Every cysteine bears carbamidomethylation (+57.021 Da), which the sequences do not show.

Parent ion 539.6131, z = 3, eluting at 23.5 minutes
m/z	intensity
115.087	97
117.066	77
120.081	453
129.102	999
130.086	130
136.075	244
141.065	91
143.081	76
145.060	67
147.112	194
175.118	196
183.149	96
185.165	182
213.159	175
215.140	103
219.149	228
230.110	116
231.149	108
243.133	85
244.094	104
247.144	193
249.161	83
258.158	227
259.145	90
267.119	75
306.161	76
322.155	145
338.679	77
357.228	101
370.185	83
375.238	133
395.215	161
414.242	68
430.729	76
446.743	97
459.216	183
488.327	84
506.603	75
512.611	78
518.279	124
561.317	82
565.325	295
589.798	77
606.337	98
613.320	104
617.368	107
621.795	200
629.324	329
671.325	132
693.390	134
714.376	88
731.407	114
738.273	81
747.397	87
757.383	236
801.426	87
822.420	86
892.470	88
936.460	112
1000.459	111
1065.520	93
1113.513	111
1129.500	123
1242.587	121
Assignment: KFVIENEQGLHM(ox)R (prob. 90%) or KFVIENEQGLH(ox)MR (prob. 10%)
Positional isomers that this scan does not fully resolve.
Monoisotopic mass: 1615.8141 Da
Error: +2.1 ppm
Explained intensity: 43%
Bond coverage: 10 of 12
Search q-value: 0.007
Protein: Phosphocarrier, HPr family (ANACAC_03720, B0MJA8)
Peaks accounted for (top candidate):
120.081: immonium F
175.118: y1+
230.110: y3++
258.158: b2-H2O+
259.145: b2-NH3+
322.155: y2+
357.228: b3-H2O+
375.238: b3+
395.215: y3-CH4SO+
430.729: b7++
459.216: y3+
488.327: b4+
518.279: p-CH4SO+++
589.798: y10-CH4SO++
617.368: b5+
621.795: y10++
629.324: y5+
671.325: y11++
714.376: b6-NH3+
731.407: b6+
757.383: y6+
822.420: y7-CH4SO+
936.460: y8-CH4SO+
1000.459: y8+
1129.500: y9+
1242.587: y10+

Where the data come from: The study's record names Anaerostipes caccae and Pseudoramibacter alactolyticus. Sample details: material: cells; time: mid-exponential phase. Digestion protease: trypsin. Instrument: Q Exactive; fragmentation: HCD.